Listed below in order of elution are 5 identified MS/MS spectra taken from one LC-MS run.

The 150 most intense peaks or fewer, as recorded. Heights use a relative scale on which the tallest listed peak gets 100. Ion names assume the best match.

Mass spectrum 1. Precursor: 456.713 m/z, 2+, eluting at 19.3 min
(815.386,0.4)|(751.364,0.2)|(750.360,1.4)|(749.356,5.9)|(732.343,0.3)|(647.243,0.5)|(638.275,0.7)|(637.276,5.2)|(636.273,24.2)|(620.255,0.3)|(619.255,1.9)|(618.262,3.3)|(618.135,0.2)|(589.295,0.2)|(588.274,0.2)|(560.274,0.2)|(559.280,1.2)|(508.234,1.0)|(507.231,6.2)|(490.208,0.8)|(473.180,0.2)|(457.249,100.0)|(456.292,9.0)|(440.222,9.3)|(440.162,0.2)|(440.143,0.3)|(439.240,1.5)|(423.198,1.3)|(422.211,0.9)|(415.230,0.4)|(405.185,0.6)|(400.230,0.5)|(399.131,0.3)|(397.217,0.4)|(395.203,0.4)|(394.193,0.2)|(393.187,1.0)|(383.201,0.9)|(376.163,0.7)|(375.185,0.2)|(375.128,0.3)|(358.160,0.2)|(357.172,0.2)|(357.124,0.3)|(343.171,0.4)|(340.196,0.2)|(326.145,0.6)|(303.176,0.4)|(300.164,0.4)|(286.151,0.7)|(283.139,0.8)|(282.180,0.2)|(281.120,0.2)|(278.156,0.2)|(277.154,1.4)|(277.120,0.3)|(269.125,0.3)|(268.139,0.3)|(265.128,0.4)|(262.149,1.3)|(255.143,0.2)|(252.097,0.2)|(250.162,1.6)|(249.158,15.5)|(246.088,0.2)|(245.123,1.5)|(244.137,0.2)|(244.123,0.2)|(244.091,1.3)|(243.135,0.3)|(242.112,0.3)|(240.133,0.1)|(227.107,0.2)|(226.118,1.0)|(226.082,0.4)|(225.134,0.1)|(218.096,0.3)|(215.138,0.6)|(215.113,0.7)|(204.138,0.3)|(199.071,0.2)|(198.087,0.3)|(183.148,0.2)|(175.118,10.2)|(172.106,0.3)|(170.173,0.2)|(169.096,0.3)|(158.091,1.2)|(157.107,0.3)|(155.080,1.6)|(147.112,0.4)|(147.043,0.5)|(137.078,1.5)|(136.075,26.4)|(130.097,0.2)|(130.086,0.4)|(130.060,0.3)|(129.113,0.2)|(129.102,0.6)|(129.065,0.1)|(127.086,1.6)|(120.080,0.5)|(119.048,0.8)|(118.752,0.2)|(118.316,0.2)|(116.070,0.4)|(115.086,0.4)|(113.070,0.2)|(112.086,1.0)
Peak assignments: 112.086 = imm. R-NH3, 129.113 = imm. R, 136.075 = imm. Y, 137.078 = imm. Y isotope, 157.107 = y1-H2O+, 158.091 = y1-NH3+, 175.118 = y1+, 218.096 = internal NM-CO, 226.082 = internal EN-H2O, 244.091 = internal EN, 244.137 = y2-H2O+, 245.123 = y2-NH3+, 246.088 = internal NM, 249.158 = a2+, 250.162 = a2+ isotope, 262.149 = y2+, 277.154 = b2+, 278.156 = b2+ isotope, 357.172 = internal IEN, 375.128 = internal ENM, 375.185 = y6++, 376.163 = y3-NH3+, 393.187 = y3+, 394.193 = y3+ isotope, 490.208 = y4-NH3+, 507.231 = y4+, 508.234 = y4+ isotope, 618.262 = y5-H2O+, 636.273 = y5+, 637.276 = y5+ isotope, 638.275 = y5+ 2nd isotope, 749.356 = y6+, 750.360 = y6+ isotope, 751.364 = y6+ 2nd isotope
Proposed peptides:
1. YIENMSR | 0.99
Calculated mass: 911.4171 Da
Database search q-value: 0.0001

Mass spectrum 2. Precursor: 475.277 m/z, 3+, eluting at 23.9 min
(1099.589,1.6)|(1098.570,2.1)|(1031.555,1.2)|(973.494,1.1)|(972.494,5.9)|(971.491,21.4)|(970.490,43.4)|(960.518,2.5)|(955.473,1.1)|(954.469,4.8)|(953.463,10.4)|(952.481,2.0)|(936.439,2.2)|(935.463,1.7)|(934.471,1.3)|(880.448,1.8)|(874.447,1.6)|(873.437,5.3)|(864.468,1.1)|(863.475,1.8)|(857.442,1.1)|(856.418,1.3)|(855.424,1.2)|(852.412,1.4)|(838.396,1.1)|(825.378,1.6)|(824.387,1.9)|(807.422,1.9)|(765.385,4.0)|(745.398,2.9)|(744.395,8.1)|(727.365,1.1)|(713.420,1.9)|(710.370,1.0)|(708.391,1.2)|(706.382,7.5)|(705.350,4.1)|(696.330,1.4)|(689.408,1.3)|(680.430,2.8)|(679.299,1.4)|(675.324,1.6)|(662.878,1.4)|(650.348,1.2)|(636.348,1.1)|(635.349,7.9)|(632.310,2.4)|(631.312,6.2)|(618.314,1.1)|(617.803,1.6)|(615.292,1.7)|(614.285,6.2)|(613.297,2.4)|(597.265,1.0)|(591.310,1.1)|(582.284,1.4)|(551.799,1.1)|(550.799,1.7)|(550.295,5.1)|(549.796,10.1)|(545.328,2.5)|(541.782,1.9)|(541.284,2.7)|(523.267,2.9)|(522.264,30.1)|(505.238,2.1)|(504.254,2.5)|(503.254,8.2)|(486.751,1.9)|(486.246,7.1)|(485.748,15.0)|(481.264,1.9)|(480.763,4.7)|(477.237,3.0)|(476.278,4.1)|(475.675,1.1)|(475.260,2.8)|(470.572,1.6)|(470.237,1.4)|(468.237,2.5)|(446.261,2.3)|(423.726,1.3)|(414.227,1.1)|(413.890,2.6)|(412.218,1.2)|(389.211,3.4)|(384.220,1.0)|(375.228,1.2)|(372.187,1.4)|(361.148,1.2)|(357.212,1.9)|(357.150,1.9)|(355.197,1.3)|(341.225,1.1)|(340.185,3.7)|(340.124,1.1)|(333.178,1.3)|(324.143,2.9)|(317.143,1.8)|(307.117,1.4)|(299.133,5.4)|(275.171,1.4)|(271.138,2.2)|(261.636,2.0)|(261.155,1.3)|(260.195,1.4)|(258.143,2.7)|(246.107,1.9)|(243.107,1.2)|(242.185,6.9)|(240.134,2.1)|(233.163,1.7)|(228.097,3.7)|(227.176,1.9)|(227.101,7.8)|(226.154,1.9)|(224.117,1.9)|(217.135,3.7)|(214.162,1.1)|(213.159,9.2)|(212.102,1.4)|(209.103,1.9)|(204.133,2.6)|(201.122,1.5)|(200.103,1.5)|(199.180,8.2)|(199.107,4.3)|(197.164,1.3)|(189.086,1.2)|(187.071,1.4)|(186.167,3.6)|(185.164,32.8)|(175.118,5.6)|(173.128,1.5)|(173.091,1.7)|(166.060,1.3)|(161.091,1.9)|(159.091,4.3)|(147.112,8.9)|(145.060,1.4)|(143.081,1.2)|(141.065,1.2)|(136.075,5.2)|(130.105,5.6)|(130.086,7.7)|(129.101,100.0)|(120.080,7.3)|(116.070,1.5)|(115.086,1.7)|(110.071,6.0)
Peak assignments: 129.101 = y1-H2O+, 130.086 = y1-NH3+, 130.105 = y1-H2O+ isotope, 147.112 = y1+, 185.164 = a2+, 186.167 = a2+ isotope, 213.159 = b2+, 214.162 = b2+ isotope, 258.143 = y2-NH3+, 275.171 = y2+, 340.185 = internal PEI, 355.197 = internal KPE, 357.150 = internal QNN, 372.187 = y3-NH3+, 389.211 = y3+, 477.237 = y8-NH3++, 485.748 = y8++, 486.246 = y8++ isotope, 486.751 = y8++ 2nd isotope, 503.254 = y4+, 504.254 = y4+ isotope, 541.284 = y9-NH3++, 541.782 = y9-NH3++ isotope, 549.796 = y9++, 550.295 = y9++ isotope, 550.799 = y9++ 2nd isotope, 582.284 = internal PEIQN, 614.285 = y5-NH3+, 615.292 = y5-NH3+ isotope, 631.312 = y5+, 632.310 = y5+ isotope, 662.878 = y11++, 680.430 = b6+, 696.330 = internal PEIQNN, 727.365 = y6-NH3+, 744.395 = y6+, 745.398 = y6+ isotope, 855.424 = y7-H2O+, 856.418 = y7-NH3+, 873.437 = y7+, 874.447 = y7+ isotope, 952.481 = y8-H2O+, 953.463 = y8-NH3+, 954.469 = y8-NH3+ isotope, 955.473 = y8-NH3+ 2nd isotope, 970.490 = y8+, 971.491 = y8+ isotope, 972.494 = y8+ 2nd isotope, 973.494 = y8+ 3rd isotope
Proposed peptides:
1. VLIKPEIQNNQK | 0.99
Calculated mass: 1422.8195 Da
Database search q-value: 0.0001

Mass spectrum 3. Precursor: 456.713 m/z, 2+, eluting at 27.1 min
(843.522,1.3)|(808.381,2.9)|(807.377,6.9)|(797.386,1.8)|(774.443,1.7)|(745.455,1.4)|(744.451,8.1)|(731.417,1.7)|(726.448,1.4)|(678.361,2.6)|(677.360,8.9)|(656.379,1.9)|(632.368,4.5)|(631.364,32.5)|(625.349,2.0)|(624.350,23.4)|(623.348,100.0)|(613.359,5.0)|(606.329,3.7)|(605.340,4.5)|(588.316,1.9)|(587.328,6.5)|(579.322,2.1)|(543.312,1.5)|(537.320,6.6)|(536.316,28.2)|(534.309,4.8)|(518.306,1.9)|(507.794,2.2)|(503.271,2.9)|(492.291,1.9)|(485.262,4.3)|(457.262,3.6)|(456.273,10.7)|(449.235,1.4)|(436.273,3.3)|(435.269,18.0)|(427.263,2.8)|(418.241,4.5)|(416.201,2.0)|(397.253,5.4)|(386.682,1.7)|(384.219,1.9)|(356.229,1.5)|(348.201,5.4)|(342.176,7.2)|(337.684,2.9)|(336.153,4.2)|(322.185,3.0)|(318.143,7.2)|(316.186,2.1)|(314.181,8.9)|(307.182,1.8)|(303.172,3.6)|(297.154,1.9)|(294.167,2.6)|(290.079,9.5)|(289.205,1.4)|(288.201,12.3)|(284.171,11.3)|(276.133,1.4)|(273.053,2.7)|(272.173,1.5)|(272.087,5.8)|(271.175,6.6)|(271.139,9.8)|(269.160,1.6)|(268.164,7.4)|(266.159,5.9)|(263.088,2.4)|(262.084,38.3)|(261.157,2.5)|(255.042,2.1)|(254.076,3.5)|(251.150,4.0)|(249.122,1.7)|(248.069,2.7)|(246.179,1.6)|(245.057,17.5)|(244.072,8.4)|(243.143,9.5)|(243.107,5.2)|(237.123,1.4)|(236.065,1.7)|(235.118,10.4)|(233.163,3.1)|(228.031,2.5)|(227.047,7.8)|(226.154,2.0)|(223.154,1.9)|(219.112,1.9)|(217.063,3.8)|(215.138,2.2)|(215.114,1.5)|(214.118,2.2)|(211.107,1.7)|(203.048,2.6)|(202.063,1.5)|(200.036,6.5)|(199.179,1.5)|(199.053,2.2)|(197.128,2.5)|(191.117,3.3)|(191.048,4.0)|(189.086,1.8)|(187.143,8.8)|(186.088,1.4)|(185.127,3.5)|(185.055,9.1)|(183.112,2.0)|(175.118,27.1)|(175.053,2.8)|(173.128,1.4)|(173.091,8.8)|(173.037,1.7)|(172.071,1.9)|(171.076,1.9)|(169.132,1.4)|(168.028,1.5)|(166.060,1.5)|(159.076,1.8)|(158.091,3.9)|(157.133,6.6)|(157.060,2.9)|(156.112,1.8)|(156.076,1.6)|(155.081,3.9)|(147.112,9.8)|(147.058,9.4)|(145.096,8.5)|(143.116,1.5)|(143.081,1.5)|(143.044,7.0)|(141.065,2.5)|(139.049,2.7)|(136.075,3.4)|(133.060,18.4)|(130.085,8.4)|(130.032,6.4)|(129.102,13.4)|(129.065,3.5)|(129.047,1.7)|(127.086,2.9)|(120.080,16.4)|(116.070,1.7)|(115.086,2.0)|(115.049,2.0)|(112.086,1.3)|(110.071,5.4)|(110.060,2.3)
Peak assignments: 112.086 = imm. R-NH3, 120.080 = imm. F, 158.091 = y1-NH3+, 175.118 = y1+, 262.084 = a2+, 263.088 = a2+ isotope, 271.175 = y2-NH3+, 288.201 = y2+, 289.205 = y2+ isotope, 290.079 = b2+, 303.172 = y5-H2O++, 318.143 = internal STF-H2O, 336.153 = internal STF, 418.241 = y3-NH3+, 435.269 = y3+, 436.273 = y3+ isotope, 449.235 = internal STFL, 518.306 = y4-H2O+, 536.316 = y4+, 537.320 = y4+ isotope, 605.340 = y5-H2O+, 623.348 = y5+, 624.350 = y5+ isotope, 625.349 = y5+ 2nd isotope, 797.386 = y6+
Proposed peptides:
1. DC[+71.0371]STFLR | 0.90

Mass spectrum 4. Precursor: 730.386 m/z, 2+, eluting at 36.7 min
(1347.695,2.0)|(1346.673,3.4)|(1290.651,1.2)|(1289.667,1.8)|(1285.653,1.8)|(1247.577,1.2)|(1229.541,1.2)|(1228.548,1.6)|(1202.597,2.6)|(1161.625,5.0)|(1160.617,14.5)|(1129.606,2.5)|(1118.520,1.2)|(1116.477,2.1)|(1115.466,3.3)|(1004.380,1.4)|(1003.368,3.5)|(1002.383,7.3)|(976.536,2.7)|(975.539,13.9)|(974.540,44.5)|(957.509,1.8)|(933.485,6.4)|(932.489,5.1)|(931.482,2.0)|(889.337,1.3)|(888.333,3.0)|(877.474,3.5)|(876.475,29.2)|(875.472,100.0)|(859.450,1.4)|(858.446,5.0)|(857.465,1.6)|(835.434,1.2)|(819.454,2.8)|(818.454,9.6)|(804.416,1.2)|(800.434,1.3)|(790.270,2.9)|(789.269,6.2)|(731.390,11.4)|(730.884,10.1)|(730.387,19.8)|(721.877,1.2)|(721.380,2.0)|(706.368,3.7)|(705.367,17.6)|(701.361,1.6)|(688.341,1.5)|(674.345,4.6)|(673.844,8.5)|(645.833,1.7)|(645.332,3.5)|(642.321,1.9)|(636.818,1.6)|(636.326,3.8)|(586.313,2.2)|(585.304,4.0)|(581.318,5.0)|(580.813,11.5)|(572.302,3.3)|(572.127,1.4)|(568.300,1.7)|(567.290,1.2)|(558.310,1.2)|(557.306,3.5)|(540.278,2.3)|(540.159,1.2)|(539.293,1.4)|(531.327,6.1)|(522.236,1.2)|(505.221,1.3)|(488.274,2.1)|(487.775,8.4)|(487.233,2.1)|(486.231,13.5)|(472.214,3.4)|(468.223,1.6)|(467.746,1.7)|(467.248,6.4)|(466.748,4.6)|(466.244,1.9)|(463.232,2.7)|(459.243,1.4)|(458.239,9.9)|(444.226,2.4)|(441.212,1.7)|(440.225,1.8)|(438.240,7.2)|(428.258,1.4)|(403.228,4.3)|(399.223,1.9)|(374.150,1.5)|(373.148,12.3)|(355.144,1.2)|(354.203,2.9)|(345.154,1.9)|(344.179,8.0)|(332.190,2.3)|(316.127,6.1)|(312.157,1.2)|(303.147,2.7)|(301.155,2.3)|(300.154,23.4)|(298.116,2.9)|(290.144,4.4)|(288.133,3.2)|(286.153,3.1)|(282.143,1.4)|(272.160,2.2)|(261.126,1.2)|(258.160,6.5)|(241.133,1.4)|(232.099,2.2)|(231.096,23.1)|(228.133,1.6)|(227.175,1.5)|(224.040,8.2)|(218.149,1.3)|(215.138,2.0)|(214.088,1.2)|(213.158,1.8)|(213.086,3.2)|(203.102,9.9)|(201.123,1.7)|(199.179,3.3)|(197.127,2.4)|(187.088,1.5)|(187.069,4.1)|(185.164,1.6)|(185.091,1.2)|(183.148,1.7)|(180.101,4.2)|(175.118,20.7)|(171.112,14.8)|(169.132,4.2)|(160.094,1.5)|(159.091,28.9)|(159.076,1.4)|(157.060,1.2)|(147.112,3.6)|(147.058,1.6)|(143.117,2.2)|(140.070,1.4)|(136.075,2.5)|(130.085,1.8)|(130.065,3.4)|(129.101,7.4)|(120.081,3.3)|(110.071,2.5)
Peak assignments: 143.117 = a2+, 159.076 = internal GE-CO, 159.091 = imm. W, 160.094 = imm. W isotope, 171.112 = b2+, 175.118 = y1+, 187.069 = internal GE, 258.160 = internal WV-CO, 272.160 = a3+, 282.143 = b3-H2O+, 286.153 = internal WV, 288.133 = internal LC[+71.0371], 290.144 = y2+, 298.116 = internal EW-H2O, 300.154 = b3+, 301.155 = b3+ isotope, 303.147 = internal C[+71.0371]K, 316.127 = internal EW, 345.154 = internal GLC[+71.0371], 373.148 = internal GEW, 374.150 = internal GEW isotope, 403.228 = y3+, 438.240 = y7++, 444.226 = internal VGLC[+71.0371], 458.239 = a4+, 459.243 = a4+ isotope, 468.223 = b4-H2O+, 472.214 = internal GEWV, 486.231 = b4+, 487.233 = b4+ isotope, 487.775 = y8++, 488.274 = y8++ isotope, 531.327 = y4+, 557.306 = a5+, 558.310 = a5+ isotope, 567.290 = b5-H2O+, 572.302 = y9-NH3++, 580.813 = y9++, 581.318 = y9++ isotope, 585.304 = b5+, 636.326 = y10-H2O++, 636.818 = y10-NH3++, 642.321 = b6+, 645.332 = y10++, 645.833 = y10++ isotope, 673.844 = y11++, 674.345 = y11++ isotope, 688.341 = y5-NH3+, 705.367 = y5+, 706.368 = y5+ isotope, 721.380 = prec-H2O++, 721.877 = prec-H2O++ isotope, 730.387 = prec++, 730.884 = prec++ isotope, 731.390 = prec++ 2nd isotope, 800.434 = y6-H2O+, 818.454 = y6+, 819.454 = y6+ isotope, 857.465 = y7-H2O+, 858.446 = y7-NH3+, 859.450 = y7-NH3+ isotope, 875.472 = y7+, 876.475 = y7+ isotope, 877.474 = y7+ 2nd isotope, 957.509 = y8-NH3+, 974.540 = y8+, 975.539 = y8+ isotope, 976.536 = y8+ 2nd isotope, 1160.617 = y9+, 1161.625 = y9+ isotope, 1285.653 = b11+, 1289.667 = y10+, 1346.673 = y11+
Proposed peptides:
1. LGEWVGLC[+71.0371]KIDR | 0.90

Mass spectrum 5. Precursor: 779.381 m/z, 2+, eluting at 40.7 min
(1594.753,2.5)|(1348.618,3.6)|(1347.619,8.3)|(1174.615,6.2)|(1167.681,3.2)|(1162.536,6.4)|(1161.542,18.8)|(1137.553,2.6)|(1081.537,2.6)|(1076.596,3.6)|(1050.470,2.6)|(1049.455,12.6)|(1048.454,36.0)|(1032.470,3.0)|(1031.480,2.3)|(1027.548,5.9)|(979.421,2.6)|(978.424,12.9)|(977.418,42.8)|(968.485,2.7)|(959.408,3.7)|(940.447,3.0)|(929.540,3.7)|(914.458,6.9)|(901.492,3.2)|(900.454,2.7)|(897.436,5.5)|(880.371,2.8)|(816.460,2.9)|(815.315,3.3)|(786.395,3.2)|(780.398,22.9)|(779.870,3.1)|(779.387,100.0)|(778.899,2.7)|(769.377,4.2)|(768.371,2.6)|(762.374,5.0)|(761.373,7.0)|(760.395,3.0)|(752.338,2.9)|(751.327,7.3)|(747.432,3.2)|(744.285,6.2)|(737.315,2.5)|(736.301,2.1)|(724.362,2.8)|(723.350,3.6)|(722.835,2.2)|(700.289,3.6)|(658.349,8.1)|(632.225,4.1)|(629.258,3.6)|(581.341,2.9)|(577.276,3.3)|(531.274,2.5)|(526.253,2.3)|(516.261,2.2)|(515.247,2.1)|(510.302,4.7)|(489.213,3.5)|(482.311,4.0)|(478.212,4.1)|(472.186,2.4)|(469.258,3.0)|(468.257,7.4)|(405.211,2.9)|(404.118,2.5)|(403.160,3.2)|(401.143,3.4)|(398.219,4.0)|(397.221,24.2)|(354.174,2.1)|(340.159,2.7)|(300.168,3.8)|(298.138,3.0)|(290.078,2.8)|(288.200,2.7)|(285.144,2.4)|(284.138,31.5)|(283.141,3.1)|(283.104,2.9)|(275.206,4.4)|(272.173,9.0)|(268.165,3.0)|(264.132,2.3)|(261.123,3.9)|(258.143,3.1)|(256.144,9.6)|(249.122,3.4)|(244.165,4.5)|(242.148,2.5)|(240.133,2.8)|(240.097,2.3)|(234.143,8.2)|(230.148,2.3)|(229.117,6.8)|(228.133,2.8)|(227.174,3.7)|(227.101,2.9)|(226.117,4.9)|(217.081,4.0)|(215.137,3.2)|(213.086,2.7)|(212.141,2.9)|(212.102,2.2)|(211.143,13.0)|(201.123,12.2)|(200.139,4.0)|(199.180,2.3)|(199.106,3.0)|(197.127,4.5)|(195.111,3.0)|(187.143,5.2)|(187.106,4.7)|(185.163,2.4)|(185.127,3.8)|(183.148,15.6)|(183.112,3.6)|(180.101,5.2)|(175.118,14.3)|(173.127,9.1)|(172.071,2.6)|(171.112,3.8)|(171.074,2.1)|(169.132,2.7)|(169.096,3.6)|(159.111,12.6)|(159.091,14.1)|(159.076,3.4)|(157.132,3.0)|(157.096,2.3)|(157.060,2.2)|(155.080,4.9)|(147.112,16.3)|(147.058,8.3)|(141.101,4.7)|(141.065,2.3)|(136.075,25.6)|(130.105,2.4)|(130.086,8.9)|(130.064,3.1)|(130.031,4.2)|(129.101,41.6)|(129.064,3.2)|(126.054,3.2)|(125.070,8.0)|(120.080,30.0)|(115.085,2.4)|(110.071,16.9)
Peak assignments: 129.101 = y1-H2O+, 130.086 = y1-NH3+, 147.112 = y1+, 159.091 = imm. W, 183.148 = a2+, 211.143 = b2+, 234.143 = y2+, 298.138 = internal APE, 397.221 = b3+, 403.160 = internal EC[+71.0371]V, 468.257 = internal PWIA, 469.258 = internal PWIA isotope, 472.186 = internal APEC[+71.0371], 478.212 = y4+, 482.311 = a4+, 489.213 = y8++, 510.302 = b4+, 577.276 = y5+, 581.341 = b5+, 629.258 = internal PEC[+71.0371]VE, 722.835 = y12++, 744.285 = internal PEC[+71.0371]VED, 751.327 = y6+, 880.371 = y7+, 959.408 = y8-H2O+, 977.418 = y8+, 978.424 = y8+ isotope, 979.421 = y8+ 2nd isotope, 1048.454 = y9+, 1049.455 = y9+ isotope, 1161.542 = y10+, 1162.536 = y10+ isotope, 1347.619 = y11+, 1348.618 = y11+ isotope
Proposed peptides:
1. IPWIAPEC[+71.0371]VEDSK | 0.90

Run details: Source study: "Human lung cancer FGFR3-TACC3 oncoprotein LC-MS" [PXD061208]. This sample is of Homo sapiens origin. RIPA lysis, anti-FLAG M2 bead immunoprecipitation, FASP trypsin digestion; nanoLC (C18, 60 min gradient) on Orbitrap Exploris 480 with FAIMS (-40/-60 V), DDA HCD, label-free. Experimental condition: strain: A549; material: cell lysate immunoprecipitate; extract: anti-FLAG immunoprecipitation. Cleaved with trypsin. For these measurements the instrument was Orbitrap Exploris 480 and fragmentation was done by HCD.